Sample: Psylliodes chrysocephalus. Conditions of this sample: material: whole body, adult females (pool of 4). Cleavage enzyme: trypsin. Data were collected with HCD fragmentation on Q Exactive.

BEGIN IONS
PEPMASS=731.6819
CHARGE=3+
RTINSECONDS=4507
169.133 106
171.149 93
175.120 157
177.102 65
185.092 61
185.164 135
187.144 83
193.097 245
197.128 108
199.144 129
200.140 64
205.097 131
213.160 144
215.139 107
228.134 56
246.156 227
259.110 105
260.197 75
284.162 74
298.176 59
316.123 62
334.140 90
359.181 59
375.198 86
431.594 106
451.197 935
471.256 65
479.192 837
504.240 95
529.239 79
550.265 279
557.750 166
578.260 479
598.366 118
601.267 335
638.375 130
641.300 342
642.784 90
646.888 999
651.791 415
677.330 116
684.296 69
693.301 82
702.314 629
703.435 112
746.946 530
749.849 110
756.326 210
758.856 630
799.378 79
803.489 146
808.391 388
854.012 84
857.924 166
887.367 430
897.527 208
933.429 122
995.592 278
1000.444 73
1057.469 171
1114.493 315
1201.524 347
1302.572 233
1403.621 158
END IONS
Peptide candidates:
* (pyro)-QFGYVVLTTSGGIMDHEEAR (prob. 99%)
Chemical formula: C96H145N25O32S
Theoretical neutral mass: 2192.0208 Da
Mass error: +1.4 ppm
Matched intensity: 71%
Cleavages seen: 17 of 19
Protein: 40S ribosomal protein S15a (PSYICH_LOCUS11861, A0A9P0D272)
Position in protein: 98-117
Observed mass: 2192.024 Da
Ions assigned: 175.120 is y1 | 246.156 is y2 | 375.198 is y3 | 504.240 is y4 | 641.300 is y5 | 756.326 is y6 | 887.367 is y7 | 1000.444 is y8 | 1057.469 is y9 | 529.239 is y9 2+ | 1114.493 is y10 | 557.750 is y10 2+ | 1201.524 is y11 | 601.267 is y11 2+ | 1302.572 is y12 | 651.791 is y12 2+ | 1403.621 is y13 | 702.314 is y13 2+ | 758.856 is y14 2+ | 808.391 is y15 2+ | 857.924 is y16 2+ | 259.110 is b2 | 479.192 is b4 | 578.260 is b5 | 677.330 is b6 | 642.784 is y12-H2O 2+ | 749.849 is y14-H2O 2+ | 799.378 is y15-H2O 2+ | 451.197 is a4 | 550.265 is a5 | 171.149 is internal-VV-CO | 177.102 is internal-FG-CO | 185.164 is internal-VL-CO | 187.144 is internal-LT-CO | 197.128 is internal-LT-H2O | 199.144 is internal-VV | 205.097 is internal-FG | 213.160 is internal-VL | 215.139 is internal-LT | 228.134 is internal-GGI